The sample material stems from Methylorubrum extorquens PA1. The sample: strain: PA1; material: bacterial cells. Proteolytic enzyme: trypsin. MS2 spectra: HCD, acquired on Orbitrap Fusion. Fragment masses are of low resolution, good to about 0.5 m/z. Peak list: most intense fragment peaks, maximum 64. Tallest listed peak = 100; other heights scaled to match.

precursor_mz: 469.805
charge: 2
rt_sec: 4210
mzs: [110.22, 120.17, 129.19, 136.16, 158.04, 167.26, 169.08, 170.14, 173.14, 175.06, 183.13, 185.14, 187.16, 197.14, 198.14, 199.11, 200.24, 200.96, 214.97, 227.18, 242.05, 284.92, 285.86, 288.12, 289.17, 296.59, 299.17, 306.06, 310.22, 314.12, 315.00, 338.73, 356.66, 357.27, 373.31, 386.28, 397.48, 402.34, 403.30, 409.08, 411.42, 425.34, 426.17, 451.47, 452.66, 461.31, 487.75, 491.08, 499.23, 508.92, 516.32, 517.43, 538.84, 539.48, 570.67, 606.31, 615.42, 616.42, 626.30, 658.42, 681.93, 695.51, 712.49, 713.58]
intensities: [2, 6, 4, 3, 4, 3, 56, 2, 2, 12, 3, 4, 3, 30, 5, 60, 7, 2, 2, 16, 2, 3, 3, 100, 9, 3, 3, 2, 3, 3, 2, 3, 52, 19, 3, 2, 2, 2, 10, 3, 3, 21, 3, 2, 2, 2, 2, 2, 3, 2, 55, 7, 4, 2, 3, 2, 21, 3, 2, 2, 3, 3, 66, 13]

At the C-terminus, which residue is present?
Arginine, R.

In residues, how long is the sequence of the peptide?
8 residues in total.

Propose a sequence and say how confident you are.
LIPVIDLR 0.99

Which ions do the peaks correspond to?
- y1+, 175.06
- a2+, 199.11
- b2+, 227.18
- y2+, 288.12
- y6++, 356.66
- y3+, 403.30
- y4+, 516.32
- y4+ M+1, 517.43
- y5+, 615.42
- y5+ M+1, 616.42
- y6+, 712.49
- y6+ M+1, 713.58